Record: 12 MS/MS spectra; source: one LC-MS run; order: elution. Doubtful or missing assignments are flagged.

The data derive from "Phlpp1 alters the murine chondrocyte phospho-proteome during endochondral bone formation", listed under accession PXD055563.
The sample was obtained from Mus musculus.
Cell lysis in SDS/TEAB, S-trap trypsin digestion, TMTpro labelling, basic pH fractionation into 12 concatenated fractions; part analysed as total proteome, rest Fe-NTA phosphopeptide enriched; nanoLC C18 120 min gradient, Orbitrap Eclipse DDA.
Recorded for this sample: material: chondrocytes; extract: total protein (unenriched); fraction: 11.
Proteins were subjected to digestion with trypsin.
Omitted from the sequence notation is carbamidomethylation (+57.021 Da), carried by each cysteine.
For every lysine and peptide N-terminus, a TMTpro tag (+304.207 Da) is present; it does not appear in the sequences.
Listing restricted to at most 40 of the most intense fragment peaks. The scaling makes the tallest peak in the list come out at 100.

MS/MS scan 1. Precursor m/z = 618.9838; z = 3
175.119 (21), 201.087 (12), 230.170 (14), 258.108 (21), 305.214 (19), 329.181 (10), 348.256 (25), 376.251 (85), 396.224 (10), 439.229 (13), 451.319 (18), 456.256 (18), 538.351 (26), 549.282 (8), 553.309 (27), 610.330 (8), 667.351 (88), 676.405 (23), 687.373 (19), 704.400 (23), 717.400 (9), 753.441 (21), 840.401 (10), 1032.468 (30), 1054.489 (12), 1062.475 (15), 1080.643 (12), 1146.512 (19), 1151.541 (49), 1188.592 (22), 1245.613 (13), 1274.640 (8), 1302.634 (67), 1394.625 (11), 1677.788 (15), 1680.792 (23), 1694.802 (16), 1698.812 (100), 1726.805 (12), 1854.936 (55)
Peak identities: 175.119 is y1 | 305.214 is tag ion | 439.229 is y4-NH3 | 456.256 is y4 | 553.309 is y5 | 610.330 is y6 | 667.351 is y7 | 676.405 is a4 | 687.373 is b4-NH3 | 704.400 is b4 | 1054.489 is y12 | 1151.541 is y13 | 1188.592 is b10 | 1245.613 is b11 | 1274.640 is a12 | 1302.634 is b12 | 1394.625 is y16 | 1854.936 is precursor
Candidate peptides: {"RGGEPGGTGDGGPPPSR": 0.99}
Intensity explained: 49%
Cleavages seen: 8 of 16
Organism: Mus musculus

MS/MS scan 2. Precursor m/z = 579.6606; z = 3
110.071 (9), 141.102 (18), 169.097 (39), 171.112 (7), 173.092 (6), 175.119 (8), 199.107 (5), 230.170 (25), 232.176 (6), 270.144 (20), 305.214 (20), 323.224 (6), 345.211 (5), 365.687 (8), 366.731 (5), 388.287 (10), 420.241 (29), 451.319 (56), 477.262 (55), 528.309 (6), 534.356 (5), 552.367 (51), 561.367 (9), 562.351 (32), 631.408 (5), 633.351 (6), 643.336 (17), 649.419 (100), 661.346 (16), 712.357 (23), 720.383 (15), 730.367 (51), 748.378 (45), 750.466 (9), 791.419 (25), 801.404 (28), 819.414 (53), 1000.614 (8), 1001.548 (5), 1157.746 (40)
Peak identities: 141.102 is int AP-CO | 169.097 is int AP | 171.112 is int TP-CO | 173.092 is int AT | 199.107 is int TP | 270.144 is int PAT | 305.214 is tag ion | 366.731 is y4-H2O²⁺ | 420.241 is b1 | 451.319 is y1 | 477.262 is b2 | 534.356 is y2-H2O | 552.367 is y2 | 631.408 is y3-H2O | 633.351 is a4 | 643.336 is b4-H2O | 649.419 is y3 | 661.346 is b4 | 720.383 is a5 | 730.367 is b5-H2O | 748.378 is b5 | 750.466 is y4 | 791.419 is a6 | 801.404 is b6-H2O | 819.414 is b6
Candidate peptides: {"DGPSSAPATPTK": 0.99}
Intensity explained: 77%
Cleavages seen: 9 of 11
Organism: Mus musculus

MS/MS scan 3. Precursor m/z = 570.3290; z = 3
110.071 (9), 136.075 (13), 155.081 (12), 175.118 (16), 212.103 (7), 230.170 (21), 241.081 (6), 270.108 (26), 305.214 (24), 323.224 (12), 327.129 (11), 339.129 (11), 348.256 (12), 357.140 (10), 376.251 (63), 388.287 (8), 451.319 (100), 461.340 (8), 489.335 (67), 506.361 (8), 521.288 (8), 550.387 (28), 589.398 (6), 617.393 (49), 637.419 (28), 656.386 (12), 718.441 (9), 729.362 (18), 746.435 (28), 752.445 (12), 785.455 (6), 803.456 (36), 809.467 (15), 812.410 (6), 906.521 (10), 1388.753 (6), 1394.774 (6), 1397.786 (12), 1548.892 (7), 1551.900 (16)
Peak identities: 155.081 is int GP | 212.103 is int GPG | 270.108 is int PGD | 305.214 is tag ion | 327.129 is int GPGD | 348.256 is a1 | 357.140 is int PGDS | 376.251 is b1 | 451.319 is y1 | 461.340 is a2 | 489.335 is b2 | 550.387 is y2 | 589.398 is a3 | 617.393 is b3 | 637.419 is y3 | 718.441 is a4 | 746.435 is b4 | 752.445 is y4 | 803.456 is b5 | 809.467 is y5 | 906.521 is y6
Candidate peptides: {"AIQEGPGDSVK": 0.99}
Intensity explained: 74%
Cleavages seen: 10 of 10
Organism: Mus musculus

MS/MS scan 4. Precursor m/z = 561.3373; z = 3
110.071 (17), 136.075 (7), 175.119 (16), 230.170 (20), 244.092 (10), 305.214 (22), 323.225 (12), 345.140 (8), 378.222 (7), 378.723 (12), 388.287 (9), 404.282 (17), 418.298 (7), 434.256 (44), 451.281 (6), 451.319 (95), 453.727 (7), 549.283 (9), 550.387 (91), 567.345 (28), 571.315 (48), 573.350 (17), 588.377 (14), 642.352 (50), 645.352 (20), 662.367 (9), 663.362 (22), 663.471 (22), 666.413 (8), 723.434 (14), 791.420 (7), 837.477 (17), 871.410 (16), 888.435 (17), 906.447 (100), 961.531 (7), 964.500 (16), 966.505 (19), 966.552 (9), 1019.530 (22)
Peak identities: 244.092 is int QD | 305.214 is tag ion | 345.140 is int TQD | 434.256 is b1 | 451.319 is y1 | 550.387 is y2 | 645.352 is b3-H2O | 663.362 is b3 | 663.471 is y3 | 791.420 is b4 | 888.435 is b5-H2O | 906.447 is b5 | 1019.530 is b6
Candidate peptides: {"EQTQDLIVK": 0.99}
Intensity explained: 53%
Cleavages seen: 7 of 8
Organism: Mus musculus

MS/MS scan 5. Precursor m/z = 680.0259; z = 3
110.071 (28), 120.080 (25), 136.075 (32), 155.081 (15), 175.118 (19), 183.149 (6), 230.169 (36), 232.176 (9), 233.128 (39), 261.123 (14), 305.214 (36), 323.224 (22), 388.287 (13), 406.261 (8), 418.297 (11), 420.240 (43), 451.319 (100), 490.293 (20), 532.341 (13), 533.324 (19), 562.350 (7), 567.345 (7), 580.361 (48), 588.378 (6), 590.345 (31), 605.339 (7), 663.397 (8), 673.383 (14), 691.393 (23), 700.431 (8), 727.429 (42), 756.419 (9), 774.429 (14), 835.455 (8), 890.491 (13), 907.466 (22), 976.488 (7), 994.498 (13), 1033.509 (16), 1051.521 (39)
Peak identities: 120.080 is F immonium | 136.075 is Y immonium | 155.081 is int GP | 233.128 is int PY-CO | 261.123 is int PY | 305.214 is tag ion | 420.240 is b1 | 451.319 is y1 | 533.324 is b2 | 562.350 is a3 | 580.361 is y2 | 590.345 is b3 | 663.397 is a4 | 673.383 is b4-H2O | 691.393 is b4 | 727.429 is y3 | 774.429 is b5-H2O | 890.491 is y4 | 907.466 is b6 | 976.488 is b7-H2O | 994.498 is b7 | 1033.509 is b8-H2O | 1051.521 is b8
Candidate peptides: {"DLGTTDSGPYFEK": 0.99}
Intensity explained: 73%
Cleavages seen: 11 of 12
Organism: Mus musculus

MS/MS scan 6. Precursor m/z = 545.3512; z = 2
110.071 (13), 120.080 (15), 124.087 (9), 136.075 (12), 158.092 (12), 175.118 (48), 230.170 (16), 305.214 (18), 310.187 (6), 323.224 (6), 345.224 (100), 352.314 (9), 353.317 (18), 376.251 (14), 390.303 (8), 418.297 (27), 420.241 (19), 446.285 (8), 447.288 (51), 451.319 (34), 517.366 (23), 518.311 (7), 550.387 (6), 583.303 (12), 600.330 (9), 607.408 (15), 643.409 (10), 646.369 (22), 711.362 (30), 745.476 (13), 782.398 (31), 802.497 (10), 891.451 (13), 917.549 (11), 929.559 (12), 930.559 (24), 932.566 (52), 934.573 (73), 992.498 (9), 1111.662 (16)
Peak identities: 158.092 is y1-NH3 | 175.118 is y1 | 305.214 is tag ion | 345.224 is y3 | 390.303 is a1 | 418.297 is b1 | 517.366 is b2 | 745.476 is b4 | 802.497 is b5
Candidate peptides: {"LVIDGLR": 0.50, "IVIDGLR": 0.50}

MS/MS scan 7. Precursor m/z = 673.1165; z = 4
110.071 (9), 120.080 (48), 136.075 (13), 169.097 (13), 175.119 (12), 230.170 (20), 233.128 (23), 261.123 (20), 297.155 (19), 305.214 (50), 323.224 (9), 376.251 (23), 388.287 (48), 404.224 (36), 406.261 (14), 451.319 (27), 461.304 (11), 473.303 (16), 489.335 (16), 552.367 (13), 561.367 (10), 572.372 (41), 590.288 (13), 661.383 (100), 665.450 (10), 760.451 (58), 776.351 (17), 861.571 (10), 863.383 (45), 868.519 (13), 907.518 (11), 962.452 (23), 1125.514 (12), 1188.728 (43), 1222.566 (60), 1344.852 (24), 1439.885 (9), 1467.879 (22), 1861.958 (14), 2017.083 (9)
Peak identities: 120.080 is F immonium | 136.075 is Y immonium | 175.119 is y1 | 233.128 is int PY-CO | 261.123 is int PY | 305.214 is tag ion | 376.251 is b1 | 404.224 is y4 | 489.335 is b2 | 561.367 is int QK | 590.288 is y6 | 661.383 is b4 | 760.451 is b5 | 776.351 is y8 | 863.383 is y9 | 907.518 is b6 | 962.452 is y10 | 1125.514 is y11 | 1222.566 is y12 | 1439.885 is a8 | 1467.879 is b8
Candidate peptides: {"AIGDVFQKPYVSGEADAASR": 0.99}
Intensity explained: 63%
Cleavages seen: 13 of 19
Organism: Mus musculus

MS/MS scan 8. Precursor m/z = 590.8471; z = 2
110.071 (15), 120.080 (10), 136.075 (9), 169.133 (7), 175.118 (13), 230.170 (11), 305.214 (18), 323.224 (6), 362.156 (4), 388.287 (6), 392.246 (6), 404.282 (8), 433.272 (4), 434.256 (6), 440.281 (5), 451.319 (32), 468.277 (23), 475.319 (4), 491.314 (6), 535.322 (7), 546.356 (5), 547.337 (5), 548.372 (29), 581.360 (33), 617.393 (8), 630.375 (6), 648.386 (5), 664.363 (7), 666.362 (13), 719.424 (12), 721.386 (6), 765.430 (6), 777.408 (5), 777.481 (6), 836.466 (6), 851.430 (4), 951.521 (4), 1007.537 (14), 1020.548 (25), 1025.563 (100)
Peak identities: 175.118 is y1 | 305.214 is tag ion | 404.282 is b1 | 535.322 is b2 | 666.362 is b3 | 765.430 is b4 | 777.408 is y7 | 836.466 is b5
Candidate peptides: {"VMMVALGR": 0.90}
Intensity explained: 15%
Cleavages seen: 6 of 7
Organism: Mus musculus

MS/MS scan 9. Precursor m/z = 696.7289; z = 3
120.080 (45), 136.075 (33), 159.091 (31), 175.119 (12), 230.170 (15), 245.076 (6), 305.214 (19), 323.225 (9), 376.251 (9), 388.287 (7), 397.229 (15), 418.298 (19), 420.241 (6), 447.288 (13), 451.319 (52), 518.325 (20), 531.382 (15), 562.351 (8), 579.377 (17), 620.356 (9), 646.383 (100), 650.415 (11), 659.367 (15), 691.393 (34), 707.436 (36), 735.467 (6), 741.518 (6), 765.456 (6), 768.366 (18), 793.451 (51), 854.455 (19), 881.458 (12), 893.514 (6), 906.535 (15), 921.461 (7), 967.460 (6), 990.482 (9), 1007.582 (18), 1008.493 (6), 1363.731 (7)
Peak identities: 120.080 is F immonium | 159.091 is W immonium | 305.214 is tag ion | 376.251 is b1 | 447.288 is b2 | 451.319 is y1 | 518.325 is b3 | 562.351 is y2-NH3 | 579.377 is y2 | 646.383 is b4 | 650.415 is y3 | 707.436 is y4 | 765.456 is a5 | 793.451 is b5 | 893.514 is y5 | 906.535 is b6 | 1007.582 is b7 | 1363.731 is b10-H2O
Candidate peptides: {"AAAQFLTSTWGAQK": 0.99}
Intensity explained: 62%
Cleavages seen: 12 of 13
Organism: Mus musculus

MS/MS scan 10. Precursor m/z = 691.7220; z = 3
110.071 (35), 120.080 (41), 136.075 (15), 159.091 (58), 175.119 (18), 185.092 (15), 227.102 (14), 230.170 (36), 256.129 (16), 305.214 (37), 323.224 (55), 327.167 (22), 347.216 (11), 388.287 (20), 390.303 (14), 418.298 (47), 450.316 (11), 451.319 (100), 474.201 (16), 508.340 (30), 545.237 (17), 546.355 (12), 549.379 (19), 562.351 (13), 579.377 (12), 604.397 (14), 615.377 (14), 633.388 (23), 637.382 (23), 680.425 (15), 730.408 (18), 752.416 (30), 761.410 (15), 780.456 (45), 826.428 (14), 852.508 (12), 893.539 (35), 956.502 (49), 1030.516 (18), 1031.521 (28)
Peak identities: 120.080 is F immonium | 159.091 is W immonium | 305.214 is tag ion | 390.303 is a1 | 418.298 is b1 | 451.319 is y1 | 508.340 is y2 | 546.355 is b2 | 615.377 is b3-H2O | 633.388 is b3 | 637.382 is y3 | 752.416 is y4 | 780.456 is b4 | 893.539 is b5
Candidate peptides: {"IQSFILEWDEGK": 0.99}
Intensity explained: 49%
Cleavages seen: 9 of 11
Organism: Mus musculus

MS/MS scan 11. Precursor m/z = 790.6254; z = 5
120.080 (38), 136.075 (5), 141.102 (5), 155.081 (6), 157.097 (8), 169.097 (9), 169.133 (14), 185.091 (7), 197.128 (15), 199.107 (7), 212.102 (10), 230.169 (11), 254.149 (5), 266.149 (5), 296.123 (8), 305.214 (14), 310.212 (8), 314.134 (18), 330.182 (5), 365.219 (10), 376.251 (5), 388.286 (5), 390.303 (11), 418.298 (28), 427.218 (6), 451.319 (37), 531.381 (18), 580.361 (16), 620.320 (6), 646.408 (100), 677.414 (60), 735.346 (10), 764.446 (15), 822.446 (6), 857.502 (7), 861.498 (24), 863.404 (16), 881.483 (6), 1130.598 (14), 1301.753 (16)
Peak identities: 120.080 is F immonium | 141.102 is int PA-CO | 157.097 is int SP-CO | 169.097 is int PA | 169.133 is int PV-CO | 185.091 is int SP | 197.128 is int PV | 199.107 is int PT | 212.102 is int PN | 266.149 is int PAP | 296.123 is int PTD-H2O | 305.214 is tag ion | 310.212 is int PVL | 314.134 is int PTD | 365.219 is int PAPV | 390.303 is a1 | 418.298 is b1 | 427.218 is int PTDL | 451.319 is y1 | 531.381 is b2 | 580.361 is y2 | 646.408 is b3 | 677.414 is y3 | 764.446 is y4 | 857.502 is b5 | 861.498 is y5 | 1130.598 is b8
Candidate peptides: {"ILDPNSGEPAPVLSSPTPTDLSTFLSFPSPEK": 0.90}
Intensity explained: 84%
Cleavages seen: 10 of 31
Organism: Mus musculus

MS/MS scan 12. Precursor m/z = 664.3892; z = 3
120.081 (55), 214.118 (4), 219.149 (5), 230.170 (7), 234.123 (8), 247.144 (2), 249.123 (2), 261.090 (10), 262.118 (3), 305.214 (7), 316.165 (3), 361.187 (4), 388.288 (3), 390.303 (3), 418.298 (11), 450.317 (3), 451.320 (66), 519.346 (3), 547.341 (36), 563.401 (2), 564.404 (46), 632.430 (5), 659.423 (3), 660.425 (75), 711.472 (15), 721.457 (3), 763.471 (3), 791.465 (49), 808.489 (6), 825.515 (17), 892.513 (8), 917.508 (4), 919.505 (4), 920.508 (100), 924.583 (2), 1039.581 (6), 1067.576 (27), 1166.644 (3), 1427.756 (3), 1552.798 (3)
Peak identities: 120.081 is F immonium | 214.118 is int VN | 219.149 is int FV-CO | 234.123 is int NF-CO | 247.144 is int FV | 261.090 is int ME | 262.118 is int NF | 305.214 is tag ion | 361.187 is int FVN | 390.303 is a1 | 418.298 is b1 | 451.320 is y1 | 519.346 is a2 | 547.341 is b2 | 564.404 is y2 | 632.430 is a3 | 660.425 is b3 | 711.472 is y3 | 763.471 is a4 | 791.465 is b4 | 808.489 is y4-NH3 | 825.515 is y4 | 892.513 is a5 | 920.508 is b5 | 924.583 is y5 | 1039.581 is a6 | 1067.576 is b6 | 1166.644 is b7 | 1427.756 is b9
Candidate peptides: {"LEIMEFVNFLK": 0.99}
Intensity explained: 94%
Cleavages seen: 10 of 10